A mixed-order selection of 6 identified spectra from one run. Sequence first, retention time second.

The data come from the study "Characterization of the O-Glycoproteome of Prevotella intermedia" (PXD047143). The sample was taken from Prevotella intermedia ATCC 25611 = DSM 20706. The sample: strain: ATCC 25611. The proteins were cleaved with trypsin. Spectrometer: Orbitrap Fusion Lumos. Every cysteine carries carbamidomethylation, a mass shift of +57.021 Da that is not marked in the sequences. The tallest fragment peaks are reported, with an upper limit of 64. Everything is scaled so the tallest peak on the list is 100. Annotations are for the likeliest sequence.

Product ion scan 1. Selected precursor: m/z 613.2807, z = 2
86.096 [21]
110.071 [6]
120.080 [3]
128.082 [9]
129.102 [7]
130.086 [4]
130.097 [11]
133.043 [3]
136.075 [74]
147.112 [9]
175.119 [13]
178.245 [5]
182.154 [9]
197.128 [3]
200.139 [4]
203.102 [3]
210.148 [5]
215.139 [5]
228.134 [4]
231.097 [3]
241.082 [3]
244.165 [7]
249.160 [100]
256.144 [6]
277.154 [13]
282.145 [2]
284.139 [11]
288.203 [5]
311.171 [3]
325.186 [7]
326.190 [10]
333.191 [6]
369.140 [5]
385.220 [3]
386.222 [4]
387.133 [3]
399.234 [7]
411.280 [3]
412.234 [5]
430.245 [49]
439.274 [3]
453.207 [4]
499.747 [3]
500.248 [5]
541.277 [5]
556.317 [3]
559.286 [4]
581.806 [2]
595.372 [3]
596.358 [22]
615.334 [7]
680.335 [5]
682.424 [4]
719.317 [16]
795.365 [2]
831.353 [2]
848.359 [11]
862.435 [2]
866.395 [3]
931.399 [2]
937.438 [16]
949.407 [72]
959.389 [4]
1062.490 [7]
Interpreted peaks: 147.112 is y1 +K, 333.191 is y2 +W, 430.245 is y3 +P, 559.286 is y4 +E, 719.317 is y5 +C, 848.359 is y6 +E, 949.407 is y7 +T, 1062.490 is y8 +I, 277.154 is b2 +YI, 129.102 is y1-H2O, 130.086 is y1-NH3, 412.234 is y3-H2O, 541.277 is y4-H2O, 931.399 is y7-H2O, 249.160 is a2, 197.128 is internal-IT-H2O, 203.102 is internal-TE-CO, 215.139 is internal-IT, 231.097 is internal-TE, 256.144 is internal-PW-CO, 284.139 is internal-PW, 387.133 is internal-CEP, 86.096 is L/I immonium, 133.043 is C(cam) immonium, 136.075 is Y immonium
Putative peptide: YITECEPWK [99%]
Recorded at 31.6 min

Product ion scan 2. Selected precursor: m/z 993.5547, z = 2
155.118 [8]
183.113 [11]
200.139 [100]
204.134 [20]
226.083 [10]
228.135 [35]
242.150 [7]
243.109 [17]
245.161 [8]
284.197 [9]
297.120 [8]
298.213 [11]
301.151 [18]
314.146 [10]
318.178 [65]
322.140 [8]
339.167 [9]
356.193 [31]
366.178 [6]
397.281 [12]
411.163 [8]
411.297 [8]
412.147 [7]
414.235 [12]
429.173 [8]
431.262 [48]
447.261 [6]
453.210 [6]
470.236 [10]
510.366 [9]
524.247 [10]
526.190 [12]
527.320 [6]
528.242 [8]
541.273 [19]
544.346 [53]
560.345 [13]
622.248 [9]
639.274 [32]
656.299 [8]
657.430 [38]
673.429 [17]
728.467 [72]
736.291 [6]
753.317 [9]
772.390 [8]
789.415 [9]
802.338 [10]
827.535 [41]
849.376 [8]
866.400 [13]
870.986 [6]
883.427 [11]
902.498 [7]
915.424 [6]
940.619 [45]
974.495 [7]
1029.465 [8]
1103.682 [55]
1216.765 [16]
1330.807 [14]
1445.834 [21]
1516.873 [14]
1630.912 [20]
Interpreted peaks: 204.134 is y2 +GK, 318.178 is y3 +N, 431.262 is y4 +I, 544.346 is y5 +L, 657.430 is y6 +L, 728.467 is y7 +A, 827.535 is y8 +V, 940.619 is y9 +L, 1103.682 is y10 +Y, 1216.765 is y11 +L, 1330.807 is y12 +N, 1445.834 is y13 +D, 1516.873 is y14 +A, 1630.912 is y15 +N, 228.135 is b2 +NI, 356.193 is b3 +Q, 470.236 is b4 +N, 541.273 is b5 +A, 656.299 is b6 +D, 883.427 is b8 +NL, 301.151 is y3-NH3, 414.235 is y4-NH3, 527.320 is y5-NH3, 870.986 is y16-H2O++, 339.167 is b3-NH3, 453.210 is b4-NH3, 524.247 is b5-NH3, 639.274 is b6-NH3, 753.317 is b7-NH3, 866.400 is b8-NH3, 1029.465 is b9-NH3, 200.139 is a2, 242.150 is internal-IQ, 243.109 is internal-QN, 284.197 is internal-LVA, 298.213 is internal-ALL, 314.146 is internal-QNA, 397.281 is internal-LVAL, 411.297 is internal-ALLI, 429.173 is internal-QNAD, 447.261 is internal-YLVA
Putative peptide: NIQNADNLYLVALLINGK [99%]
Recorded at 58.1 min

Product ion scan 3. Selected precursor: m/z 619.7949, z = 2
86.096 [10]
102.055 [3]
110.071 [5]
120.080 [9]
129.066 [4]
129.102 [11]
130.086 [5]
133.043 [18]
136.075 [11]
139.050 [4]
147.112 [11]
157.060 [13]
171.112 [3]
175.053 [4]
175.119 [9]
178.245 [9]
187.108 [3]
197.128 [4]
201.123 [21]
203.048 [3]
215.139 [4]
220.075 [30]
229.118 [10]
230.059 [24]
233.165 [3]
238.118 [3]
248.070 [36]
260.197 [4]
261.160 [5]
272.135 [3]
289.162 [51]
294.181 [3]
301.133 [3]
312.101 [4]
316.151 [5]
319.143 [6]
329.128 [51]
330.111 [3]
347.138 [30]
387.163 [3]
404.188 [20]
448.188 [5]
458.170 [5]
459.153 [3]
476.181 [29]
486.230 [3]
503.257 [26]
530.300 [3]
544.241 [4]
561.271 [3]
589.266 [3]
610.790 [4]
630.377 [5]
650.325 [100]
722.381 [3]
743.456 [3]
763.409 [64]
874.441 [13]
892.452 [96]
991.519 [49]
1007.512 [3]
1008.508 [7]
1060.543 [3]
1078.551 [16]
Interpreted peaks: 175.119 is y1 +R, 289.162 is y3 +GG, 404.188 is y4 +D, 503.257 is y5 +V, 650.325 is y6 +F, 763.409 is y7 +I, 892.452 is y8 +E, 991.519 is y9 +V, 1078.551 is y10 +S, 248.070 is b2 +CS, 347.138 is b3 +V, 476.181 is b4 +E, 589.266 is b5 +I, 272.135 is y3-NH3, 387.163 is y4-NH3, 486.230 is y5-NH3, 874.441 is y8-H2O, 1060.543 is y10-H2O, 230.059 is b2-H2O, 329.128 is b3-H2O, 458.170 is b4-H2O, 133.043 is a1, 220.075 is a2, 319.143 is a3, 448.188 is a4, 561.271 is a5, 610.790 is precursor-H2O++, 187.108 is internal-SV, 201.123 is internal-VE-CO, 229.118 is internal-VE, 233.165 is internal-IF-CO, 261.160 is internal-IF, 316.151 is internal-SVE, 86.096 is L/I immonium, 102.055 is E immonium, 120.080 is F immonium
Putative peptide: CSVEIFVDGGR [99%]
Recorded at 36.7 min

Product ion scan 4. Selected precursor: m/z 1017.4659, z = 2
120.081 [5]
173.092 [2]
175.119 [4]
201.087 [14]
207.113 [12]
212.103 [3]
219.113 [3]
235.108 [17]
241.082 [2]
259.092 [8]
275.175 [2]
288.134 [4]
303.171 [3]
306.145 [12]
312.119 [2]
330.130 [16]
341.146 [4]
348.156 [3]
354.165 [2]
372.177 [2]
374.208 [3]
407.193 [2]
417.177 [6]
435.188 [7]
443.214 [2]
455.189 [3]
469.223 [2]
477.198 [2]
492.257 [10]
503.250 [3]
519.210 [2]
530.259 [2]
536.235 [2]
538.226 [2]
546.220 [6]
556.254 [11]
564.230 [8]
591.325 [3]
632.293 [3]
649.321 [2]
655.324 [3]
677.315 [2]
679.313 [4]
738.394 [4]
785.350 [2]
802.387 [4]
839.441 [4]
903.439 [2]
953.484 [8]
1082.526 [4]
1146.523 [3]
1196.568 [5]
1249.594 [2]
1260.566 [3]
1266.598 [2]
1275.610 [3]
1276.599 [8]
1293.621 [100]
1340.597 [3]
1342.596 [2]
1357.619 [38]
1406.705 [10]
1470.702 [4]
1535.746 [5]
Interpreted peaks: 175.119 is y1 +R, 469.223 is y3 +FM(ox), 556.254 is y4 +S, 655.324 is y5 +V, 802.387 is y6 +F, 903.439 is y7 +T, 1146.523 is y9 +EN, 1260.566 is y10 +N, 1357.619 is y11 +P, 679.313 is y11++, 1470.702 is y12 +L, 235.108 is b2 +SF, 306.145 is b3 +A, 435.188 is b4 +E, 564.230 is b5 +E, 677.315 is b6 +L, 492.257 is y4-CH4SO, 591.325 is y5-CH4SO, 738.394 is y6-CH4SO, 839.441 is y7-CH4SO, 953.484 is y8-CH4SO, 1082.526 is y9-CH4SO, 1196.568 is y10-CH4SO, 1293.621 is y11-CH4SO, 1340.597 is y11-NH3, 1406.705 is y12-CH4SO, 1535.746 is y13-CH4SO, 288.134 is b3-H2O, 417.177 is b4-H2O, 546.220 is b5-H2O, 207.113 is a2, 407.193 is a4, 536.235 is a5, 649.321 is a6, 312.119 is internal-AEE-H2O, 330.130 is internal-AEE, 341.146 is internal-PNE, 348.156 is internal-FAE, 354.165 is internal-EEL-H2O, 372.177 is internal-EEL, 443.214 is internal-AEEL, 455.189 is internal-PNEN, 477.198 is internal-FAEE, 120.081 is F immonium
Putative peptide: SFAEELPNENTFVSFM(ox)R [99%]
Recorded at 46.5 min

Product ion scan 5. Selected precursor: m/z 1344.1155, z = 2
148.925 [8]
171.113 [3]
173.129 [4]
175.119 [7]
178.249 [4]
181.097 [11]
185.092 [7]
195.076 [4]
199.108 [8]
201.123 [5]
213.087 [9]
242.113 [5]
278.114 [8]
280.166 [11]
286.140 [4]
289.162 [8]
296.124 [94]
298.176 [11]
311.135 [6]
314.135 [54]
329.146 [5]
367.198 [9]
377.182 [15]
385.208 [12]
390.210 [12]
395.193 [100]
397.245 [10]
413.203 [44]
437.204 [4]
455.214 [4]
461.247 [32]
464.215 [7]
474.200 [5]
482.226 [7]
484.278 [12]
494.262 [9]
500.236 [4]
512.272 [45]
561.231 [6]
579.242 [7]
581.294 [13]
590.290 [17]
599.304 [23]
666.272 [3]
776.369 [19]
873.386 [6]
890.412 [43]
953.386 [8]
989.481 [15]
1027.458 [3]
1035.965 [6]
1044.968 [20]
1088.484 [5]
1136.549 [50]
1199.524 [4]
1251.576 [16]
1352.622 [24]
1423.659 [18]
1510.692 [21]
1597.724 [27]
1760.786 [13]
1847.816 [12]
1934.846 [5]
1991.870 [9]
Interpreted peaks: 175.119 is y1 +R, 289.162 is y2 +N, 390.210 is y3 +T, 461.247 is y4 +A, 590.290 is y5 +E, 776.369 is y6 +W, 890.412 is y7 +N, 989.481 is y8 +V, 1136.549 is y9 +F, 1251.576 is y10 +D, 1352.622 is y11 +T, 1423.659 is y12 +A, 1510.692 is y13 +S, 1597.724 is y14 +S, 1760.786 is y15 +Y, 1847.816 is y16 +S, 1934.846 is y17 +S, 1991.870 is y18 +G, 1044.968 is y19++ +P, 1088.484 is y20++ +S, 213.087 is b2 +DP, 314.135 is b3 +T, 413.203 is b4 +V, 512.272 is b5 +V, 599.304 is b6 +S, 873.386 is y7-NH3, 1035.965 is y19-H2O++, 195.076 is b2-H2O, 296.124 is b3-H2O, 395.193 is b4-H2O, 494.262 is b5-H2O, 581.294 is b6-H2O, 185.092 is a2, 286.140 is a3, 385.208 is a4, 484.278 is a5, 171.113 is internal-PT-CO, 173.129 is internal-TV-CO, 181.097 is internal-PT-H2O, 199.108 is internal-PT, 201.123 is internal-TV, 242.113 is internal-SPG, 280.166 is internal-PTV-H2O, 298.176 is internal-PTV, 329.146 is internal-SPGS, 397.245 is internal-PTVV, 579.242 is internal-PGSSYS
Putative peptide: DPTVVSPGSSYSSATDFVNWEATNR [99%]
Recorded at 48.6 min

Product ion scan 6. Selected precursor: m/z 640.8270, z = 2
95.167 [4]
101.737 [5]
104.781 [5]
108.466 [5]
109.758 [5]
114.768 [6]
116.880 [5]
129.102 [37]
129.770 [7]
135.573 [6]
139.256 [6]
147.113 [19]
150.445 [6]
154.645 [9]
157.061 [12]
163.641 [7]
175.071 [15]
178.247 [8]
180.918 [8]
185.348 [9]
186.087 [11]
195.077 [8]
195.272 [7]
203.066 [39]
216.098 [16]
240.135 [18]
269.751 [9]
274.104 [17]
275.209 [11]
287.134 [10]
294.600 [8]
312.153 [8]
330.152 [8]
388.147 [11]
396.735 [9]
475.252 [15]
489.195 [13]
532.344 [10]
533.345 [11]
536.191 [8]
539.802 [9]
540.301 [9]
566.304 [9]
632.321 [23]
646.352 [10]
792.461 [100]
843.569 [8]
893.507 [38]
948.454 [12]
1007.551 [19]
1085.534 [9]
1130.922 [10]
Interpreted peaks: 147.113 is y1 +K, 275.209 is y2 +K, 532.344 is y5 +GTV, 792.461 is y7 +PY, 396.735 is y7++, 893.507 is y8 +T, 1007.551 is y9 +N, 539.802 is y10++ +A, 203.066 is b2 +SD, 274.104 is b3 +A, 388.147 is b4 +N, 489.195 is b5 +T, 129.102 is y1-H2O, 175.071 is a2, 632.321 is precursor-NH3++, 186.087 is internal-AN, 216.098 is internal-NT, 287.134 is internal-ANT, 646.352 is internal-PYGTVK, 540.301 is y10++ 13C
Putative peptide: SDANTPYGTVKK [99%]
Recorded at 19.3 min